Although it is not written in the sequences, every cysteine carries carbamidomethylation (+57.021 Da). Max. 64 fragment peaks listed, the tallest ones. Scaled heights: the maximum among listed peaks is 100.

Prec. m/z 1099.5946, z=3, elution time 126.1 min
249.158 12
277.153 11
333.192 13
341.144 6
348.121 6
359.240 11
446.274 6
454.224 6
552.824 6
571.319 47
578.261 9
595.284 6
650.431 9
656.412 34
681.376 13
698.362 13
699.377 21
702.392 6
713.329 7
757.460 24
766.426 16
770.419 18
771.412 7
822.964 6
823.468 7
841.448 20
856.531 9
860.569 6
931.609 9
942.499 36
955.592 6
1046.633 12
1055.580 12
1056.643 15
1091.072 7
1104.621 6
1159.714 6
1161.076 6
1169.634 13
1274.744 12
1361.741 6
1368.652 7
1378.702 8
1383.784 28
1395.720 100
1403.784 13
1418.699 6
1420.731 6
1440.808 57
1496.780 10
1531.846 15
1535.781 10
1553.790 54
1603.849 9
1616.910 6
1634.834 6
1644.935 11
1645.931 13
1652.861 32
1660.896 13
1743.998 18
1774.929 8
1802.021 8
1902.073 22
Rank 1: GLPLRLPLADLDEQIVGTPENLTAAQPDALR, probable, 90%
Modified residues: none; Molecular formula: C145H242N40O47; Theoretical neutral mass: 3295.7776 Da; Matched intensity: 65%; Bonds covered: 20 of 30; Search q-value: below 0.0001; Protein match: DUF2066 domain-containing protein (PA0946, Q9I512); Order not shown by the fragments: G1-L6, P7-L8, P19-E20, P27-D28, A29-R31
Matched peaks:
249.158 12 n/a
277.153 11 y_5-H2O++
333.192 13 n/a
341.144 6 PEN internal
348.121 6 n/a
359.240 11 y_3+
446.274 6 n/a
454.224 6 n/a
552.824 6 n/a
571.319 47 y_5+
578.261 9 n/a
595.284 6 n/a
650.431 9 b_6+
656.412 34 n/a
681.376 13 y_6-H2O+
698.362 13 y_13++
699.377 21 y_6+
702.392 6 b_13++
713.329 7 n/a
757.460 24 n/a
766.426 16 b_14++
770.419 18 y_7+
771.412 7 n/a
822.964 6 b_15++
823.468 7 b_15++ isotope
841.448 20 y_8+
856.531 9 n/a
860.569 6 b_8+
931.609 9 b_9+
942.499 36 y_9+
955.592 6 n/a
1046.633 12 b_10+
1055.580 12 y_10+
1056.643 15 n/a
1091.072 7 n/a
1104.621 6 n/a
1159.714 6 b_11+
1161.076 6 n/a
1169.634 13 y_11+
1274.744 12 b_12+
1361.741 6 n/a
1368.652 7 n/a
1378.702 8 y_13-NH3+
1383.784 28 n/a
1395.720 100 y_13+
1403.784 13 b_13+
1418.699 6 n/a
1420.731 6 n/a
1440.808 57 n/a
1496.780 10 y_14+
1531.846 15 b_14+
1535.781 10 y_15-H2O+
1553.790 54 y_15+
1603.849 9 n/a
1616.910 6 n/a
1634.834 6 y_16-H2O+
1644.935 11 b_15+
1645.931 13 b_15+ isotope
1652.861 32 y_16+
1660.896 13 n/a
1743.998 18 b_16+
1774.929 8 n/a
1802.021 8 n/a
1902.073 22 b_18+
Likely interfering peptide: YLFNGYGPTETVVTPLLWK, charge 2, m/z 1099.58; its peaks: y_2+ (333.19) | y_3+ (446.27) | b_5+ (595.28) | y_5+ (656.41) | y_6+ (757.46) | y_7+ (856.53) | y_8+ (955.59) | y_9+ (1056.64) | y_12+ (1383.78) | y_13+ (1440.81) | y_15+ (1660.90) | y_16+ (1774.93)

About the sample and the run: Sample organism: Pseudomonas aeruginosa PAO1. Recorded for this sample: strain: PAO1; material: cell lysate; medium: iron-starvation medium. Digest: trypsin. Data were collected on Q Exactive.